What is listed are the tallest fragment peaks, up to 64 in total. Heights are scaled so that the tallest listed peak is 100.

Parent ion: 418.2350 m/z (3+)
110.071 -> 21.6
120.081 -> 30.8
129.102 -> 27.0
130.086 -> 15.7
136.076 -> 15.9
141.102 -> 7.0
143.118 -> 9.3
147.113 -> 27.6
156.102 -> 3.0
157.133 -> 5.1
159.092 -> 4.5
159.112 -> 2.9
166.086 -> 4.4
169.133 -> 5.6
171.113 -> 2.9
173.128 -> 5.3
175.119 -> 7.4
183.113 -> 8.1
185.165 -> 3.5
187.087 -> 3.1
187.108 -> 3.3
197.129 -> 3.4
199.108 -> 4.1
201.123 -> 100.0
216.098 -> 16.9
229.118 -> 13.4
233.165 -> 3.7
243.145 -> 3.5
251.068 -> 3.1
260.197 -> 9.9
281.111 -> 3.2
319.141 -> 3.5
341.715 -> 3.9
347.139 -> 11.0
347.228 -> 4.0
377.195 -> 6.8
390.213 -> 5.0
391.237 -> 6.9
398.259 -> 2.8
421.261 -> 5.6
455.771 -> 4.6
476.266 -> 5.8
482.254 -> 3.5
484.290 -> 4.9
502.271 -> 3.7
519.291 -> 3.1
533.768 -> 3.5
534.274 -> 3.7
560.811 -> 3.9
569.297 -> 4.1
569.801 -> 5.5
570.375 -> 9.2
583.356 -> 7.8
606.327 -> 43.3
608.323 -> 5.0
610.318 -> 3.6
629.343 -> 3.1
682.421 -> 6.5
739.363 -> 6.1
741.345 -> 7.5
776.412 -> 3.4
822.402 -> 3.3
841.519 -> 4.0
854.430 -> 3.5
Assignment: NEVDLVVHSLK
How sure: 0.99
Elemental formula: C55H93N15O18 | Error: +0.7 ppm | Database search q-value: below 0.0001 | Stretches of unproven order: N1-V3
Assignments: 147.113 [y1 +K]; 260.197 [y2 +L]; 347.228 [y3 +S]; 484.290 [y4 +H]; 583.356 [y5 +V]; 682.421 [y6 +V]; 341.715 [y6 2+]; 398.259 [y7 2+ +L]; 455.771 [y8 2+ +D]; 129.102 [y1-H2O]; 130.086 [y1-NH3]; 216.098 [a2]; 110.071 [imm H]

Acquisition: The study's record names Homo sapiens and Mus musculus. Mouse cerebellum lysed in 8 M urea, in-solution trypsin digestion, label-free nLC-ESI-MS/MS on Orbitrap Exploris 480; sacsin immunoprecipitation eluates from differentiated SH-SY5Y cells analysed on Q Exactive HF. Digestion protease: trypsin. Dissociation method: HCD.